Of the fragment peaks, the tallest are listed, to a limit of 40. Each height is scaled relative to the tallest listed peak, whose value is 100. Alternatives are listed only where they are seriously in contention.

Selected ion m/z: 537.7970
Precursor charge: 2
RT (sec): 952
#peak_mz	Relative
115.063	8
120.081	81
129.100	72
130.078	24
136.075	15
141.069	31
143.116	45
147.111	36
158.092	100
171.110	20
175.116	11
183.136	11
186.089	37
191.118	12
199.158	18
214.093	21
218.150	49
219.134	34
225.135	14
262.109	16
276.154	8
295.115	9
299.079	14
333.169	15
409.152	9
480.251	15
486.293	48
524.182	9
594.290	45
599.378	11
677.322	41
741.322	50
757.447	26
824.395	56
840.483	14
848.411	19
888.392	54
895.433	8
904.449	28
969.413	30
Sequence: AVM[+15.9949]SALPIEK (confident)
Modifications: oxidation on M3
Matched intensity: 18%
Cleavages seen: 6 of 9
Precursor neutral mass: 1073.579 Da
Order not shown by the fragments: A1-V2, S4-A5, P7-I8
Marked peaks: a2 143.116 | y1 147.111 | b2 171.110 | y2 276.154 | y4 486.293 | y5 599.378 | y7 757.447 | y8-CH4SO 840.483

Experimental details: Cleaved with trypsin.